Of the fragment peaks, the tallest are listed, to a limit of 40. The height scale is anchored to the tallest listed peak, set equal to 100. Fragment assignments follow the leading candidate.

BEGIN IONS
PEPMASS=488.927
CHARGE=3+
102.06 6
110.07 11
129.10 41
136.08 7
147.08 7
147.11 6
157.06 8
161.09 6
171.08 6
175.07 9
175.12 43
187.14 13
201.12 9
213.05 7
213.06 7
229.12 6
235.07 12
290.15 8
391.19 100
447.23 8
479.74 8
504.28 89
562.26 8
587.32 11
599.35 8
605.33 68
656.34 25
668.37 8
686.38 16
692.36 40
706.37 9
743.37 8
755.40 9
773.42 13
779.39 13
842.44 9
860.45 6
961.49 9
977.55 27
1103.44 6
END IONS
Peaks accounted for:
175.12 y1
290.15 y2
391.19 y3
504.28 y4
605.33 y5
692.36 y6
779.39 y7
129.10 b2^2
599.35 b6
686.38 b7
773.42 b8
860.45 b9
961.49 b10
587.32 y5-H2O
668.37 b7-H2O
755.40 b8-H2O
842.44 b9-H2O
147.08 internal SS-CO
157.06 internal SS-H2O
175.07 internal SS
201.12 internal LD-CO
229.12 internal LD
Top candidate: KKLDGGSSSTLTN(deam)R (confidence 0.99)
Modified residues: deamidation on N13 | Elemental formula: C59H105N19O24 | Theoretical neutral mass: 1463.7580 Da | Explained intensity: 75% | Cleavages seen: 9 of 13 | Protein match: Peptide-N4-(N-acetyl-beta- glucosaminyl)asparagine amidase A-like (LOC104220039, A0A1U7W3D8) | Position in protein: 500-513 | Order not shown by the fragments: L3-G6

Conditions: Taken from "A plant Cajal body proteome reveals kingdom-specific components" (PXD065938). The sample is from Nicotiana benthamiana. Sample details: material: leaf; extract: streptavidin-enriched biotinylated proteins; treatment: biotin labelling; method: Q Exactive HF, top7; pooled peak list. The digestion used trypsin. The software merged each recognised isotope cluster into one peak at charge 1.